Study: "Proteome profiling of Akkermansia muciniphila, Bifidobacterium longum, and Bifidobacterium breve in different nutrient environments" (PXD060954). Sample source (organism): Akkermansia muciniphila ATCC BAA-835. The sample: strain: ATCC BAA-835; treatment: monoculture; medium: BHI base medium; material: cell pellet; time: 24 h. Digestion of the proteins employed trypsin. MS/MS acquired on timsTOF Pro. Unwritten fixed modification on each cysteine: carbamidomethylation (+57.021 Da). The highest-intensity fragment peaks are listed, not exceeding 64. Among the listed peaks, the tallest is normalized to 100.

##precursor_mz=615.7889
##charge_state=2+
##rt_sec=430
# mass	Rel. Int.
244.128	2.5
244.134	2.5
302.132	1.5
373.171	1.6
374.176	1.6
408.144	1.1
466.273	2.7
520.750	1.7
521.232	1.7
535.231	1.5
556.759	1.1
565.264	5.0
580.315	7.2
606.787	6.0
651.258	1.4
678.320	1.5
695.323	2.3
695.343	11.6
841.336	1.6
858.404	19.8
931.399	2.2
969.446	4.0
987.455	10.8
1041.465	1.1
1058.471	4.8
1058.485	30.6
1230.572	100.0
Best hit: TAAEYDNYRK (0.99)
Calculated monoisotopic mass: 1229.5677 Da
Precursor mass error: -3.6 ppm
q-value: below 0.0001
Protein: Protein GrpE (grpE, B2UL08)
Position in protein: 49-58
Protein's organism: Akkermansia muciniphila
Residues whose order the peaks leave open: Y8-K10
Annotated peaks: 1230.572 = parent | 1058.485 = y8 | 858.404 = y6 | 695.343 = y5 | 987.455 = y7 | 580.315 = y4 | 606.787 = parent-H2O²⁺ | 565.264 = y9²⁺ | 969.446 = y7-H2O | 466.273 = y3 | 244.128 = b3 | 521.232 = y8-NH3²⁺ | 373.171 = b4 | 678.320 = y5-NH3 | 651.258 = b6 | 1041.465 = y8-NH3